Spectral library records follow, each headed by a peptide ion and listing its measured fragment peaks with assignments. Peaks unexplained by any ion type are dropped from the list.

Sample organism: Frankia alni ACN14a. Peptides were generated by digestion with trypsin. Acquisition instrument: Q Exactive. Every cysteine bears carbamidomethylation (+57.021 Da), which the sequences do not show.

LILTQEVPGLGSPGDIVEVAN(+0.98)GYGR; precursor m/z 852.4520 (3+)
199.181; 236 = a2 / 201.123; 127 = int(EV-CO) / 215.139; 125 = int(LT) / 227.176; 255 = b2 / 229.119; 160 = int(EV) / 230.114; 141 = int(TQ) / 232.140; 165 = y2 / 270.109; 635 = int(PGD) / 325.188; 149 = int(PGLG) / 355.198; 226 = int(LGSP)
383.192; 234 = int(EVPG) / 412.220; 211 = int(PGLGS) / 452.225; 938 = y4 / 458.225; 115 = int(TQEV) / 472.242; 132 = int(LTQE) / 567.248; 386 = y5 / 611.303; 111 = int(PGDIVE) / 638.289; 692 = y6 / 674.332; 260 = y13 2+ / 698.416; 214 = b6
737.358; 678 = y7 / 779.470; 187 = b7-H2O / 797.479; 318 = b7 / 848.394; 114 = y8-H2O / 866.401; 1000 = y8 / 879.938; 358 = y18 2+ / 965.470; 995 = y9 / 1078.554; 279 = y10 / 1193.590; 121 = y11 / 1250.607; 183 = y12
1347.658; 631 = y13 / 1491.718; 126 = y15
ID confidence: very strong

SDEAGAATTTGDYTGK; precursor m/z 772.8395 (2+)
129.066; 65 = int(AG) / 129.102; 68 = y1-H2O / 155.081; 125 = int(AT-H2O) / 173.092; 66 = int(AT) / 175.071; 190 = a2 / 183.076; 69 = int(EA-H2O) / 185.056; 53 = b2-H2O / 200.102; 68 = int(AGA) / 201.085; 226 = int(EA) / 203.066; 1000 = b2
204.135; 244 = y2 / 245.076; 161 = int(DE) / 258.109; 59 = int(EAG) / 304.115; 37 = a3 / 305.182; 258 = y3 / 314.097; 126 = b3-H2O / 316.112; 169 = int(DEA) / 329.144; 55 = int(EAGA) / 332.109; 604 = b3 / 375.149; 63 = a4
385.135; 55 = b4-H2O / 403.147; 208 = b4 / 442.154; 158 = b5-H2O / 460.167; 130 = b5 / 468.246; 326 = y4 / 513.192; 153 = b6-H2O / 531.201; 131 = b6 / 583.276; 63 = y5 / 584.232; 62 = b7-H2O / 640.297; 329 = y6
741.341; 407 = y7 / 842.389; 538 = y8 / 943.436; 834 = y9 / 996.458; 154 = y10-H2O / 1014.474; 875 = y10 / 1085.514; 296 = y11 / 1142.536; 837 = y12 / 1213.568; 312 = y13
ID confidence: very strong

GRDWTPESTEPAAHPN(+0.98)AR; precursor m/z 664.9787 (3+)
141.101; 34 = int(PA-CO) / 169.097; 92 = int(PA) / 175.119; 317 = y1 / 199.107; 38 = int(TP) / 209.102; 36 = int(AH) / 217.081; 34 = int(ES) / 227.101; 107 = int(PE) / 246.156; 1000 = y2 / 298.149; 38 = y5 2+ / 357.173; 36 = b6 2+
361.182; 145 = y3 / 377.192; 112 = int(PAAH) / 417.715; 451 = y8 2+ / 421.691; 58 = b7 2+ / 456.202; 50 = b8-H2O 2+ / 458.237; 492 = y4 / 473.230; 49 = y9-H2O 2+ / 506.731; 36 = b9-H2O 2+ / 589.272; 104 = int(PAAHPN(+0.98)) / 595.293; 109 = y5
598.271; 94 = b5-H2O / 616.284; 409 = b5 / 689.324; 39 = y13 2+ / 737.366; 114 = y7 / 834.422; 712 = y8 / 842.379; 329 = b7 / 911.407; 127 = b8-H2O / 929.409; 113 = b8 / 1002.459; 47 = a9 / 1012.443; 157 = b9-H2O
1030.453; 150 = b9 / 1131.512; 144 = a10 / 1159.507; 404 = b10 / 1398.632; 188 = b13
ID confidence: very strong

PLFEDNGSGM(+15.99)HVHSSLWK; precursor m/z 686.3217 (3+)
147.113; 117 = y1 / 159.092; 212 = immonium W / 183.150; 1000 = a2 / 211.144; 517 = b2 / 233.165; 69 = int(LF-CO) / 249.124; 95 = int(FE-CO) / 261.160; 47 = int(LF) / 277.119; 67 = int(FE) / 316.165; 44 = y2-NH3 / 333.192; 262 = y2
358.213; 96 = b3 / 392.145; 44 = int(FED) / 446.276; 37 = y3 / 487.257; 51 = b4 / 533.305; 79 = y4 / 561.786; 44 = y9-H2O 2+ / 602.285; 42 = b5 / 620.341; 131 = y5 / 671.323; 46 = y12 2+ / 696.344; 75 = y13-CH4SO 2+
728.343; 71 = y13 2+ / 728.846; 76 = y13 2+ M+1 / 753.863; 73 = y14-CH4SO 2+ / 757.401; 278 = y6 / 785.858; 85 = y14 2+ / 797.352; 39 = b15-H2O 2+ / 818.379; 91 = y15-CH4SO 2+ / 841.381; 42 = y15-H2O 2+ / 850.382; 93 = y15 2+ / 856.473; 88 = y7
891.913; 202 = y16-CH4SO 2+ / 915.397; 74 = y16-NH3 2+ / 923.915; 172 = y16 2+ / 924.414; 214 = y16 2+ M+1 / 980.456; 76 = y17 2+ / 993.536; 83 = y8 / 1197.589; 37 = y10
ID confidence: very strong

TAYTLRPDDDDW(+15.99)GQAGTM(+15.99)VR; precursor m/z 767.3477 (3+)
173.093; 549 = b2 / 175.119; 778 = y1 / 336.155; 113 = b3 / 510.737; 102 = y9-NH3 2+ / 515.296; 456 = y5-CH4SO / 579.289; 898 = y5 / 586.331; 557 = y6-CH4SO / 650.327; 1000 = y6 / 706.387; 389 = b6 / 714.385; 126 = y7-CH4SO
771.407; 389 = y8-CH4SO / 778.387; 271 = y7 / 835.413; 550 = y8 / 950.947; 123 = y17-CH4SO 2+ / 982.935; 127 = y17 2+ / 1032.469; 414 = y18-CH4SO 2+ / 1055.963; 108 = y18-NH3 2+ / 1064.480; 245 = y18 2+ / 1148.522; 132 = b10 / 1263.547; 974 = b11
1465.622; 128 = b12 / 1522.652; 126 = b13
ID confidence: strong